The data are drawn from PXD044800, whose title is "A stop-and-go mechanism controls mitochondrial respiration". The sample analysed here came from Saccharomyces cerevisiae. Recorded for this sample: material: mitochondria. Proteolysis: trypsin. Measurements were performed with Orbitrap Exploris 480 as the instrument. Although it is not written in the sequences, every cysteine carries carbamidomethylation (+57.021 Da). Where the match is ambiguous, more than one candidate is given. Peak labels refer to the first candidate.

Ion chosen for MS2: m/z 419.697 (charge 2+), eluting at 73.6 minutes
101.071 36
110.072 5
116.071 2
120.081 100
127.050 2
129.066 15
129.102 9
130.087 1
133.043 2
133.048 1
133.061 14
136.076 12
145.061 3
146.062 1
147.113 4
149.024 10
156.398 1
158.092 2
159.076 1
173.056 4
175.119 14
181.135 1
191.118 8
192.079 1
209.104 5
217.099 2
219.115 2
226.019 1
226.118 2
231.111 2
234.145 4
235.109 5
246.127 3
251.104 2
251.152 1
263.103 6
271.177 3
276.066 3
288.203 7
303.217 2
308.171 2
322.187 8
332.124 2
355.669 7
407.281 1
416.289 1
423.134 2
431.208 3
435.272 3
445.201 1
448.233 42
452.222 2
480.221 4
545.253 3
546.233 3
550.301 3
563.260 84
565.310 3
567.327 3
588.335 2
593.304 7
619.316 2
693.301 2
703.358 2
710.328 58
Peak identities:
mz,ion
175.119,y1
288.203,y2
448.233,y3
563.260,y4
710.328,y5
355.669,y5^2
129.066,b2
158.092,y1-NH3
271.177,y2-NH3
431.208,y3-NH3
545.253,y4-H2O
546.233,y4-NH3
693.301,y5-NH3
101.071,a2
191.118,int(AF-CO)
219.115,int(AF)
235.109,int(FD-CO)
263.103,int(FD)
276.066,int(DC)
423.134,int(FDC)
120.081,imm. F
133.043,imm. C(cam)
Peptide call: GAFDCLR, probability 0.99
Modified residues: only the fixed ones
Elemental formula: C35H55N11O11S
Monoisotopic mass: 837.3803 Da
Intensity explained: 74%
Backbone bonds with an ion: 5 of 6
Source protein: ADP,ATP carrier protein 2 (PET9, P18239)
Organism: Saccharomyces cerevisiae
Peptide ends: one end was not made by the enzyme